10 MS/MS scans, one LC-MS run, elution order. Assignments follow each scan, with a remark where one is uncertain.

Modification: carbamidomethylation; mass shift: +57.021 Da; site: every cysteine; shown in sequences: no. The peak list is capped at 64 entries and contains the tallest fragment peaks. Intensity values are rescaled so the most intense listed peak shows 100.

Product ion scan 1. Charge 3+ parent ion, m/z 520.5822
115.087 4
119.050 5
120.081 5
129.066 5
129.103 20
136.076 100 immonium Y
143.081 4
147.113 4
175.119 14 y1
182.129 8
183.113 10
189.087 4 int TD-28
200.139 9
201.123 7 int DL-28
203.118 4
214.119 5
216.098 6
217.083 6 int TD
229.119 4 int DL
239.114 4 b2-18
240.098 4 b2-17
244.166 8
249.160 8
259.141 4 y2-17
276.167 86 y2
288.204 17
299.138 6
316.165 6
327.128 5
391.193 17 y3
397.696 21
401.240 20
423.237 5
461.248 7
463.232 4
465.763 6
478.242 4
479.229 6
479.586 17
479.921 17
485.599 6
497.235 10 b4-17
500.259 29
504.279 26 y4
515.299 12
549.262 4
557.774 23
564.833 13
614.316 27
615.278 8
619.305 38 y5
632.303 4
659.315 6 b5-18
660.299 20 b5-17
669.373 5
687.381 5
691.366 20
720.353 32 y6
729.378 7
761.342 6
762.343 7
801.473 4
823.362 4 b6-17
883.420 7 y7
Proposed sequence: QQKEYYTDLDTR, almost certain, 99%
Mods: none | Monoisotopic mass: 1558.7264 Da | Backbone bonds with an ion: 7 of 11

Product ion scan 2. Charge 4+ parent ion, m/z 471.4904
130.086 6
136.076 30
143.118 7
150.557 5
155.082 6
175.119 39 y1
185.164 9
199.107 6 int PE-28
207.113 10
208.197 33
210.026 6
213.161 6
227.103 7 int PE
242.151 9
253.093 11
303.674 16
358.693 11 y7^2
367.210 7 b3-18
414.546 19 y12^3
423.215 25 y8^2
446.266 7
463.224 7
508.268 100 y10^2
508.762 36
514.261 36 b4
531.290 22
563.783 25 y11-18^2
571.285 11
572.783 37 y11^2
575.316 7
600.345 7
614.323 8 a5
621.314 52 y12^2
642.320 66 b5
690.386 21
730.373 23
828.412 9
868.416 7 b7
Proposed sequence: ERVEQPEAVEAAGRGER, highly likely, 90%
Mods: none | Monoisotopic mass: 1881.9293 Da | Backbone bonds with an ion: 7 of 16 | From protein: Ribonuclease E (rne, A0A1R1J4G4) | Location: 710-726

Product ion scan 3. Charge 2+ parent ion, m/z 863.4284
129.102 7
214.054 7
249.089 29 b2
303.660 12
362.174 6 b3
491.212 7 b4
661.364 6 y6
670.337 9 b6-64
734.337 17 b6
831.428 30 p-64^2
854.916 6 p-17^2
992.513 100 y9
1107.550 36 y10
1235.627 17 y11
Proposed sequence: TM[Oxidation]IEKDPAYSQVTAR, highly likely, 90%
Mods: oxidation on M2 | Monoisotopic mass: 1724.8403 Da | Backbone bonds with an ion: 6 of 14

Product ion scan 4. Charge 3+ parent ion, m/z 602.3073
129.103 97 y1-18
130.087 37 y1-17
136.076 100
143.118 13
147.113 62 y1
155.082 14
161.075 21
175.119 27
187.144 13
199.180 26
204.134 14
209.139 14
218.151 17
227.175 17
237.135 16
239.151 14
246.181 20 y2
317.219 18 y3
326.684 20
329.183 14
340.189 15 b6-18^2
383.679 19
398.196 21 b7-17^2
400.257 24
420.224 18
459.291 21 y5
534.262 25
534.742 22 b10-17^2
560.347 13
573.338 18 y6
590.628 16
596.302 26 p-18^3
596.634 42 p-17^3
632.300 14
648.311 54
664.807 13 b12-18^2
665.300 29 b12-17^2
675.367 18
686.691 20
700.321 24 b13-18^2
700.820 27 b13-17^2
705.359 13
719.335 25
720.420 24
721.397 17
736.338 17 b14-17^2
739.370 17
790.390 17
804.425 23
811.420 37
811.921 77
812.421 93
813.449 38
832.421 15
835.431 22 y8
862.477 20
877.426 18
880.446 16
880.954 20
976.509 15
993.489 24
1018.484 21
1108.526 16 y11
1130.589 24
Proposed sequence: QGVKFHDGTDFNAAAVK, almost certain, 99%
Mods: none | Monoisotopic mass: 1803.8904 Da | Backbone bonds with an ion: 7 of 16
Apparently also in the isolation window: VRYDNYDSDDTLQAK, charge 3, m/z 601.61; its peaks: y2 = 218.15 | b5 = 648.31 | y6 = 675.37 | y7 = 790.39 | y8 = 877.43

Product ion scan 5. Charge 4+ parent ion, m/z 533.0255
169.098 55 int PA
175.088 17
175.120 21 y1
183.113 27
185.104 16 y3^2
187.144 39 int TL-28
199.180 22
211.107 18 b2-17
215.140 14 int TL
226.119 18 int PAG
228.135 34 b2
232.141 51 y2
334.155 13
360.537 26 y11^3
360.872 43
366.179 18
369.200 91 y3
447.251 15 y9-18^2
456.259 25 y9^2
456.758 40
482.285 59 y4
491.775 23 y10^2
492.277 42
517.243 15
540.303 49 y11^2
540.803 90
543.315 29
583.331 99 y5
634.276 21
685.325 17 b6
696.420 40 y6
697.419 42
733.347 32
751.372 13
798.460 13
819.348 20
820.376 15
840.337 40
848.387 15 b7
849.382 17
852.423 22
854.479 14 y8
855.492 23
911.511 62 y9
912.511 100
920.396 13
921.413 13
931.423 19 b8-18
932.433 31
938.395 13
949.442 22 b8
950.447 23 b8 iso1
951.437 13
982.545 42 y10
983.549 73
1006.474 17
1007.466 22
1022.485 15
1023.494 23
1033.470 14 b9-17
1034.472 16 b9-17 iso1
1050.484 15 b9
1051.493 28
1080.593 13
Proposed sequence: LNADRDYTTPAGGTLTLHGR, almost certain, 99%
Mods: none | Monoisotopic mass: 2128.0661 Da | Backbone bonds with an ion: 14 of 19 | From protein: Malate synthase G (glcB, A0AAW3NCS4) | Location: 311-330

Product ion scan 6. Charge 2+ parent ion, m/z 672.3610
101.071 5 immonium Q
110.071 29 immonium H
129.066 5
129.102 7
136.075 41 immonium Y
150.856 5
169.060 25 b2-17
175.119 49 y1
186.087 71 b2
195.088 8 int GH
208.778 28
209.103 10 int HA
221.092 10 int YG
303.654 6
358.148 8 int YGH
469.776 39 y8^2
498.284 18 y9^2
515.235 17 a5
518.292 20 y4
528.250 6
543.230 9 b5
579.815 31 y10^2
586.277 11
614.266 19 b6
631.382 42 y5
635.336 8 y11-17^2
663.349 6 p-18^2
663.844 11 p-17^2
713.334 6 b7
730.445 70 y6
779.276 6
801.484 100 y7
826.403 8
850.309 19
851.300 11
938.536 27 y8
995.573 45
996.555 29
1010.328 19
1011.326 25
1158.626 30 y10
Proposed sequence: GQYGHAVITLER, almost certain, 99%
Mods: none | Monoisotopic mass: 1342.6993 Da | Backbone bonds with an ion: 8 of 11 | From protein: Elongation factor G (fusA, A0A0J5VT33) | Location: 511-522

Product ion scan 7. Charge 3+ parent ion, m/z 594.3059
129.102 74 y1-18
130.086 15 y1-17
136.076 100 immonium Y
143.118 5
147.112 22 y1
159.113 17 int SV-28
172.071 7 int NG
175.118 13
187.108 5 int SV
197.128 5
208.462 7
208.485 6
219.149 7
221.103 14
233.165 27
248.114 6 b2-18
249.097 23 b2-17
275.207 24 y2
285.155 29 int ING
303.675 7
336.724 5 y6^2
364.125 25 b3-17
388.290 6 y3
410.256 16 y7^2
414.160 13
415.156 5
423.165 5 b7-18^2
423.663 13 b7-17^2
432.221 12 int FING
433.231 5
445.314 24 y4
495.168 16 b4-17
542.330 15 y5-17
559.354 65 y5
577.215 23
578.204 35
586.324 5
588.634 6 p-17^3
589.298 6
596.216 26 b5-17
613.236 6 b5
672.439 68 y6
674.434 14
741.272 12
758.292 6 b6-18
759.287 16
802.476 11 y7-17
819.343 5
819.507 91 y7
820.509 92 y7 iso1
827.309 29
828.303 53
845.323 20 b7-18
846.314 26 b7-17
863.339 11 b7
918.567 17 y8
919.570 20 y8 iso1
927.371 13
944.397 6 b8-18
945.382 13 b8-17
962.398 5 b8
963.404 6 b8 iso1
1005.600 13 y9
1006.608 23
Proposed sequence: QHDMTYSVFINGLKK, almost certain, 99%
Mods: none | Monoisotopic mass: 1779.8978 Da | Backbone bonds with an ion: 10 of 14 | From protein: Large ribosomal subunit protein bL20 (rplT, A0A081VDL1) | Location: 71-85

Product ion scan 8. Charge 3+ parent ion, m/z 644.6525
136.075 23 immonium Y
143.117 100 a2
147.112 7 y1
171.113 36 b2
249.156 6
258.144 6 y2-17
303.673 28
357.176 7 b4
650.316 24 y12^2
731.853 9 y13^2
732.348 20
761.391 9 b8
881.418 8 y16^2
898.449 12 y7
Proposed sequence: GIADLYGAAMAHWQTAQK, highly likely, 90%
Mods: none | Monoisotopic mass: 1930.9360 Da | Backbone bonds with an ion: 7 of 17

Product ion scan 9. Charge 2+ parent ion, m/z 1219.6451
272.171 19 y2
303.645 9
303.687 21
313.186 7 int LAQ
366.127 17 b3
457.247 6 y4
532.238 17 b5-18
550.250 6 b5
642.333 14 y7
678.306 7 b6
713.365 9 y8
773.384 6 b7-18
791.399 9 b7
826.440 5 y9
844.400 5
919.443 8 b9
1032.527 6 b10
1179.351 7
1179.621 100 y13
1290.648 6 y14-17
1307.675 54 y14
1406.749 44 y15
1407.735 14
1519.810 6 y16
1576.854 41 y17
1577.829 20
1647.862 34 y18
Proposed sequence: SYDLAQLAGLVQPANALAGGAGQPR, almost certain, 99%
Mods: none | Monoisotopic mass: 2437.2714 Da | Backbone bonds with an ion: 14 of 24 | From protein: N-acetylmuramoyl-L-alanine amidase (C5615_17910, A0A2S8IQL9) | Location: 843-867

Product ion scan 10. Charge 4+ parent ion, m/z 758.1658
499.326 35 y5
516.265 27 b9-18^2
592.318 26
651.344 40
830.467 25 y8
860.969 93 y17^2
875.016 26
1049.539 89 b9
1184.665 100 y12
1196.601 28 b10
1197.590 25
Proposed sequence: FTLREPFSAFINTLAHPSAVMISPAALK, about even, 60%

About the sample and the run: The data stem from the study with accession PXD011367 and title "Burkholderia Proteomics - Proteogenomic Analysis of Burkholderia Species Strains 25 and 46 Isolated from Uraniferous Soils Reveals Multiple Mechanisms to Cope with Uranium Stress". Organism(s): Burkholderia sp. H5.7(2011). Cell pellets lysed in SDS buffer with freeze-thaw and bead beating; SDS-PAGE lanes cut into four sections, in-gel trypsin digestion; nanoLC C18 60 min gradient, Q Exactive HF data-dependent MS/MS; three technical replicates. The enzyme used for digestion was trypsin.